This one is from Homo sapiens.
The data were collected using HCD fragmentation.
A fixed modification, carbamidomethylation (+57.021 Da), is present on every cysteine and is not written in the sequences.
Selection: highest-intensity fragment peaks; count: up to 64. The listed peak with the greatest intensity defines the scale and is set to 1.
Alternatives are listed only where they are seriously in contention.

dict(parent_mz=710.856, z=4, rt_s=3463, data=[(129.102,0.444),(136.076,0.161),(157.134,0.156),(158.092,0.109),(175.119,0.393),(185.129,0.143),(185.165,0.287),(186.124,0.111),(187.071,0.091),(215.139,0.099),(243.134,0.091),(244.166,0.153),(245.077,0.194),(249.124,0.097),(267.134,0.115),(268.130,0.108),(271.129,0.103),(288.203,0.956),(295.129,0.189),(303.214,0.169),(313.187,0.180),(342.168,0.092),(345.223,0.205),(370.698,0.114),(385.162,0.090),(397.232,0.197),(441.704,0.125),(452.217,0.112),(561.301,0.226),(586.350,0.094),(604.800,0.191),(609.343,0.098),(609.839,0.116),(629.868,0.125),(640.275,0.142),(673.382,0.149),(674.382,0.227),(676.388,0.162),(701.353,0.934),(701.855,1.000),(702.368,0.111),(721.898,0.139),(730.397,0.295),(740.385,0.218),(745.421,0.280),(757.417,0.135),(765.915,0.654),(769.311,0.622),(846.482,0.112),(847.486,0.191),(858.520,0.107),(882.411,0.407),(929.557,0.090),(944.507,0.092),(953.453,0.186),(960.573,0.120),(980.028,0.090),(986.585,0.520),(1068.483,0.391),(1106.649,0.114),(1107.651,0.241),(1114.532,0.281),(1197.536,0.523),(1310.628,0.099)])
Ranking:
#1 [-17.0265]-QQERDELADEIANSSGKGALALEEKR - confident
Calculated mass: 2839.3948 Da
Explained intensity: 41%
Protein: Myosin-9 (MYH9, P35579)
Residues: 1700-1725
Organism: Homo sapiens
Measured neutral mass: 2839.395 Da
What each peak is: 175.119 y1 | 303.214 y2 | 561.301 y4 | 674.382 y5 | 745.421 y6 | 858.520 y7 | 929.557 y8 | 986.585 y9 | 586.350 y11(2+) | 629.868 y12(2+) | 673.382 y13(2+) | 730.397 y14(2+) | 765.915 y15(2+) | 944.507 y18(2+) | 980.028 y19(2+) | 640.275 b5 | 769.311 b6 | 385.162 b6(2+) | 882.411 b7 | 441.704 b7(2+) | 953.453 b8 | 1068.483 b9 | 158.092 y1-NH3 | 721.898 y14-NH3(2+) | 757.417 y15-NH3(2+) | 313.187 int(GALA)